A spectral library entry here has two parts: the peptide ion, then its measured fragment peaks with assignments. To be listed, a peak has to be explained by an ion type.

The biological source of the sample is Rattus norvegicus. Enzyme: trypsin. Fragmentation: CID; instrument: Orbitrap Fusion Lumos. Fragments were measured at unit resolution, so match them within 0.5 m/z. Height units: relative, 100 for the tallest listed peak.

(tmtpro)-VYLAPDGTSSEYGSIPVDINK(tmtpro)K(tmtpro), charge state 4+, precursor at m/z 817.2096
404.27 3 b1
451.31 2 y1
613.57 4 y5²⁺
614.92 2 y11³⁺
680.44 4 b3
681.40 2 b3 isotope
704.00 6 b11-H2O²⁺
711.60 100 y7²⁺
751.48 15 b4
752.48 6 b4 isotope
768.15 8 y8²⁺
794.63 6 b12²⁺
823.14 2 b13²⁺
839.35 4 y18³⁺
840.23 18 y10²⁺
857.62 7 b14-H2O²⁺
914.22 28 b15-H2O²⁺
921.76 10 y11²⁺
963.44 2 b6
1029.81 2 y13²⁺
Confidence: high

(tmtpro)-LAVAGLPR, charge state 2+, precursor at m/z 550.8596
255.18 36 y2-NH3
272.20 15 y2
390.31 20 a1
418.28 58 b1
442.16 17 y4
489.26 35 b2
513.28 25 y5
541.96 38 precursor-H2O²⁺
588.39 28 b3
612.37 29 y6
659.44 20 b4
683.39 81 y7
684.34 15 y7 isotope
716.41 42 b5
717.30 14 b5 isotope
829.55 100 b6
830.51 20 b6 isotope
Confidence: high